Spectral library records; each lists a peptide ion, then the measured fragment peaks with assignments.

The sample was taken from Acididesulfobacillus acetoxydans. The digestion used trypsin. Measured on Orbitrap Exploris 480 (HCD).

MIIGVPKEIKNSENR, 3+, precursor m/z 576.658
607.83 10000 "y(10)++"
567.83 8104
217.14 7695 "a(2)"
742.42 7281 "y(13)++"
567.33 4392
175.12 4044 "y(1)"
685.88 3816 "y(12)++"
129.10 3465
245.13 2561 "b(2)"
977.56 2245
546.32 2120
632.35 1714
1024.57 1668
1214.66 1638 "y(10)"
498.29 1551
953.52 1551
120.08 1418
104.05 1379 "imm M"
989.50 1364 "y(8)"
172.12 1348
619.28 1206 "y(5)"
555.33 1162
406.75 1150
747.38 1097 "y(6)"
226.16 1045 "int(PK)"
798.97 1006 "y(14)++"
860.47 919 "y(7)"
136.08 874
722.43 848 "b(7)-NH3"
495.28 844 "y(13)+++"
559.31 820 "y(9)++"
657.37 799 "y(11)++"
935.54 798
995.56 787
791.42 659
599.32 580 "y(10)-NH3++"
1052.55 567
681.38 519
822.47 511
677.37 469 "y(12)-NH3++"
598.33 461
101.07 453
607.71 445
147.11 443
596.38 443
734.41 432
504.28 424
555.64 423
1117.59 421 "y(9)"
984.46 420
908.49 416
821.46 407
289.16 402 "y(2)"
547.32 387
825.47 386
355.20 382 "int(PKE)"
505.24 379 "y(4)"
791.91 373
217.16 369
171.11 361 "int(IG)"
157.11 347 "y(1)-H2O"
723.43 346
558.82 342
199.18 341
Match confidence: confident